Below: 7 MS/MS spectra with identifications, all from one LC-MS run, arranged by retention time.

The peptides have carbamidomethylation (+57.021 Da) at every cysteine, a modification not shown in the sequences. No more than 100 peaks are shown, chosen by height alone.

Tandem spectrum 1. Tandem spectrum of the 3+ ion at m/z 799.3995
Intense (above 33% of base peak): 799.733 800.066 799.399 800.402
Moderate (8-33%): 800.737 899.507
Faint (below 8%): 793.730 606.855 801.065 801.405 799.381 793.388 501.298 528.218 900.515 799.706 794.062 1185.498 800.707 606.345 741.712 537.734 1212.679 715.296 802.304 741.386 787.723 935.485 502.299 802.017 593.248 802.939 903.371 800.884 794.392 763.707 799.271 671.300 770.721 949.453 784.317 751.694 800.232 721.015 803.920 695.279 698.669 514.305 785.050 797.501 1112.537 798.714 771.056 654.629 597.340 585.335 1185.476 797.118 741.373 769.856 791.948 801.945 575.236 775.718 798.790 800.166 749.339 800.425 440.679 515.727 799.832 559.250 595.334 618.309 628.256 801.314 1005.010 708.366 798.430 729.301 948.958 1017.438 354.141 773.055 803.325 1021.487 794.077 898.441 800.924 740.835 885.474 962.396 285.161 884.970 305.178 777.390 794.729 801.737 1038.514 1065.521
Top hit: SSTGGHTSSTGPQPSKPSITPVSAK - probable, 90%
Monoisotopic mass: 2395.1979 Da; Intensity explained: 78%
Assigned peaks:
y3+: 305.18
y5+: 501.30
y9+: 899.51
y10++: 514.31
y12++: 606.35
y18++: 884.97
y19++: 935.49
y23+++: 741.37
b7+: 628.26
b8+: 715.30
b10+: 903.37
b13+: 1185.50
b13++: 593.25
b16++: 749.34
y12-H2O++: 597.34
b9-H2O+: 784.32
b16-NH3++: 740.84
prec-H2O+++: 793.39
prec-NH3+++: 793.73
prec+++: 799.40
int PSITPV: 595.33
y5+ M+1: 502.30
y23+++ M+1: 741.71
prec-NH3+++ M+1: 794.06
prec-NH3+++ M+2: 794.39
prec-NH3+++ M+3: 794.73
prec+++ M+1: 799.73
prec+++ M+2: 800.07
prec+++ M+3: 800.40
y18++ M+1: 885.47
y9+ M+1: 900.52

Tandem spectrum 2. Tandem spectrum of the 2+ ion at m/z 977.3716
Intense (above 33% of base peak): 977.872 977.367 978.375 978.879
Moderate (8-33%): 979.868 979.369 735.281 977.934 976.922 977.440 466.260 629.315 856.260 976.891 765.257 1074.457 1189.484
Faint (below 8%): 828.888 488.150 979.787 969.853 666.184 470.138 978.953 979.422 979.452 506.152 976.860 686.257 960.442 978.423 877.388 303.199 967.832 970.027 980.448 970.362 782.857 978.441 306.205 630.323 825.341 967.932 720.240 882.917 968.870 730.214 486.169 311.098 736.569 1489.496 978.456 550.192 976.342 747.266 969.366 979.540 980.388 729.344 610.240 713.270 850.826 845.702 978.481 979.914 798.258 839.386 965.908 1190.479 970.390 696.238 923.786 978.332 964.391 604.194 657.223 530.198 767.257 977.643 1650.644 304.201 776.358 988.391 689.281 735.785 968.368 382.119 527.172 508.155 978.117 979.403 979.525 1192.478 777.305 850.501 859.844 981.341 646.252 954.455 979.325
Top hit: GCSSNCVDDSQDYYVGK - probable, 90%
Monoisotopic mass: 1952.7517 Da; Intensity explained: 37%
Assigned peaks:
y3+: 303.20
y4+: 466.26
y5+: 629.32
y9+: 1074.46
y10+: 1189.48
b5+: 506.15
b6+: 666.18
b7+: 765.26
y15-H2O++: 859.84
b5-H2O+: 488.15
prec-H2O++: 968.37
prec++: 977.37
y5+ M+1: 630.32
prec-H2O++ M+1: 968.87
prec-H2O++ M+2: 969.37
prec++ M+1: 977.87
y10+ M+1: 1190.48

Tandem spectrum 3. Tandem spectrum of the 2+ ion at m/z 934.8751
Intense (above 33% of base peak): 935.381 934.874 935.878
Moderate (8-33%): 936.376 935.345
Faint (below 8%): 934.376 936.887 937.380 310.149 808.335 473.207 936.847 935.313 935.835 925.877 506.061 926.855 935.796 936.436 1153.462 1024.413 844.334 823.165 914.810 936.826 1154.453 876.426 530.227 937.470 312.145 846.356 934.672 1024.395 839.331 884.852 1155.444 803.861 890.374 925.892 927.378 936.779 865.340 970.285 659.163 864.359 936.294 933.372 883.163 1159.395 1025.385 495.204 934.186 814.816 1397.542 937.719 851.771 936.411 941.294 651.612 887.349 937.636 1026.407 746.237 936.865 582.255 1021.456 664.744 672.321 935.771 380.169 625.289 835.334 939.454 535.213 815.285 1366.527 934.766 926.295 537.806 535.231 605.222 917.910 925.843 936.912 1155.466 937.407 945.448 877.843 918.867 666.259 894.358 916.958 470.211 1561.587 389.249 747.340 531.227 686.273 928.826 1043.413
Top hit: THAYGWESEAAMECAR - secure, 99%
Monoisotopic mass: 1867.7618 Da; Intensity explained: 44%
Assigned peaks:
y4+: 535.23
y5+: 666.26
y7+: 808.34
y9+: 1024.41
y10+: 1153.46
b3+: 310.15
b4+: 473.21
b5+: 530.23
b9-H2O+: 1043.41
prec-H2O++: 925.88
prec++: 934.87
b5+ M+1: 531.23
prec++ M+1: 935.38

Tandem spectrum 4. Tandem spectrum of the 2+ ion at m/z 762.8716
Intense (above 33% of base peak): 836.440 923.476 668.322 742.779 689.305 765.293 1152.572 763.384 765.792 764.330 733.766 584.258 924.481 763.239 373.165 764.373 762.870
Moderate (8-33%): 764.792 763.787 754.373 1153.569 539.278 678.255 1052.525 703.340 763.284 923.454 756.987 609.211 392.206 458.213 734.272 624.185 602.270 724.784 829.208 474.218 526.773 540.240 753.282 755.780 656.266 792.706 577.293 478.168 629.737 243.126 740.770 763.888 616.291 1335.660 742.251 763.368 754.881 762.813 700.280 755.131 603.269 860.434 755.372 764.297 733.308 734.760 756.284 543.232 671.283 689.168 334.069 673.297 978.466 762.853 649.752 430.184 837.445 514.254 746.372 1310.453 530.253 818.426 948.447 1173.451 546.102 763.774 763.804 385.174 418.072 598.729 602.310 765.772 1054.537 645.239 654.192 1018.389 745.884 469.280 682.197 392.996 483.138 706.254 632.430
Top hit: TAAETQSPSLFGSTK - probable, 90%
Monoisotopic mass: 1523.7468 Da; Intensity explained: 34%
Assigned peaks:
y4+: 392.21
y5+: 539.28
y8+: 836.44
y9+: 923.48
y11+: 1152.57
b4+: 373.17
b5+: 474.22
b6+: 602.27
b7+: 689.31
y8-H2O+: 818.43
y13-NH3+: 1335.66
y13-NH3++: 668.32
y14-H2O++: 703.34
b6-H2O+: 584.26
b7-H2O+: 671.28
prec-NH3++: 754.37
prec++: 762.87
b6+ M+1: 603.27
prec-NH3++ M+1: 754.88
prec++ M+1: 763.37
y8+ M+1: 837.45
y9+ M+1: 924.48
y11+ M+1: 1153.57

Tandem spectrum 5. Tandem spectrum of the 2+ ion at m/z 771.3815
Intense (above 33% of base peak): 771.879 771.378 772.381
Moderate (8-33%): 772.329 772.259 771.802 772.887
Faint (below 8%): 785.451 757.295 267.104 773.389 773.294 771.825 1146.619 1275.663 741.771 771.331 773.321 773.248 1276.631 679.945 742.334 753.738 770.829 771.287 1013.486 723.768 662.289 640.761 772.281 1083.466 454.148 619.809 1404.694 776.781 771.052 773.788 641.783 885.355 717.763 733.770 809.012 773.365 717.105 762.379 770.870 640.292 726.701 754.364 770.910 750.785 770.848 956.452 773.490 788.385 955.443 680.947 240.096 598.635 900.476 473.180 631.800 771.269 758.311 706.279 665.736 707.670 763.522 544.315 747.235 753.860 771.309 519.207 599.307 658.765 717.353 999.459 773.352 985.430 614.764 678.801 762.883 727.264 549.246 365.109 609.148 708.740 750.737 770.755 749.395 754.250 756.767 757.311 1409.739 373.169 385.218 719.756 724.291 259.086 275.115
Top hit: HEEFVDQLQQIR - probable, 90%
Monoisotopic mass: 1540.7634 Da; Intensity explained: 41%
Assigned peaks:
y4+: 544.32
y6+: 785.45
y7+: 900.48
y9+: 1146.62
y10+: 1275.66
y11+: 1404.69
b2+: 267.10
b6+: 757.31
b7+: 885.36
prec-H2O++: 762.38
prec++: 771.38
prec-H2O++ M+1: 762.88
prec++ M+1: 771.88

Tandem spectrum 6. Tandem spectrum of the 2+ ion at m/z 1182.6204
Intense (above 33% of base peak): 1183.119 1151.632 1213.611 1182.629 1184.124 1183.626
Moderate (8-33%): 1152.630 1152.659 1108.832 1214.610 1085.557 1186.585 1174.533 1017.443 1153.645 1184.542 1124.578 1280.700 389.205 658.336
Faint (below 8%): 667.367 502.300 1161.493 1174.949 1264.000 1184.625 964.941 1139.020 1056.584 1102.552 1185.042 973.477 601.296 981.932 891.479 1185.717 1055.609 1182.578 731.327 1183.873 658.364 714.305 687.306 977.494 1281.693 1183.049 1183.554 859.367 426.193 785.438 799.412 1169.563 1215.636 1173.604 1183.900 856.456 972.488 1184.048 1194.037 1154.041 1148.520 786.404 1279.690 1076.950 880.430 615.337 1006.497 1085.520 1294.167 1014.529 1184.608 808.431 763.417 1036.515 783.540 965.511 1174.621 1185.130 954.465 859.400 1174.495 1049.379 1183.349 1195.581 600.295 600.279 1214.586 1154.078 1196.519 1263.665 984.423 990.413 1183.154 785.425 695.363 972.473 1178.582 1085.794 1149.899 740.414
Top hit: ATIEGQMQLLQPPATSPVLQGGK - probable, 90%
Monoisotopic mass: 2363.2519 Da; Intensity explained: 34%
Assigned peaks:
y4+: 389.21
y5+: 502.30
y8+: 785.44
y12+: 1151.63
y13+: 1279.69
b6+: 600.30
b7+: 731.33
b8+: 859.40
b9+: 972.49
b10+: 1085.56
b11+: 1213.61
b7-NH3+: 714.31
b9-H2O+: 954.47
b11-H2O+: 1195.58
prec-H2O++: 1173.60
prec++: 1182.63
y12+ M+1: 1152.63
b11+ M+1: 1214.61

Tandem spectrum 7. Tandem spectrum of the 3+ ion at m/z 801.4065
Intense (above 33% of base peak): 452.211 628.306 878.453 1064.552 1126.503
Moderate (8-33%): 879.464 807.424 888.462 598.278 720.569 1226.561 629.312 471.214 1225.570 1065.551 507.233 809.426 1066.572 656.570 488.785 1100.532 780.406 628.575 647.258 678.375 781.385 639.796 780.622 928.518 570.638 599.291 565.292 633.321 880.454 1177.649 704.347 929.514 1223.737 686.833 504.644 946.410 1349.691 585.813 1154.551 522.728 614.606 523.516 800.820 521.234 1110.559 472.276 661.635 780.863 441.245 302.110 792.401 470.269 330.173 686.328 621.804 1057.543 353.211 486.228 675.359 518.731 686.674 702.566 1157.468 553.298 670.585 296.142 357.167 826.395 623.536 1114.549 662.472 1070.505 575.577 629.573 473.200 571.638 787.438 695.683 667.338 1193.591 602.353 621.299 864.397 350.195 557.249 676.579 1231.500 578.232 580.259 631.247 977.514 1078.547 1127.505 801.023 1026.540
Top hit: LAPASGMPTGENVISVAELISAM[Oxidation]K - probable, 90%
Monoisotopic mass: 2401.2233 Da; Intensity explained: 34%
Assigned peaks:
y4+: 452.21
y5+: 565.29
y6+: 678.38
y7+: 807.42
y8+: 878.45
y9+: 977.51
y10+: 1064.55
b4+: 353.21
b7+: 628.31
b9+: 826.40
b12+: 1126.50
b13+: 1225.57
y22-H2O++: 1100.53
int PTGENV: 598.28
b7+ M+1: 629.31
y8+ M+1: 879.46
y10+ M+1: 1065.55
b12+ M+1: 1127.51

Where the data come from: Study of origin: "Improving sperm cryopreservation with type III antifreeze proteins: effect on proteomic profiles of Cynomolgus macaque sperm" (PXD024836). Experimental condition: organism: Macaca fascicularis; material: sperm. The sample was digested using trypsin. Spectra from timsTOF Pro.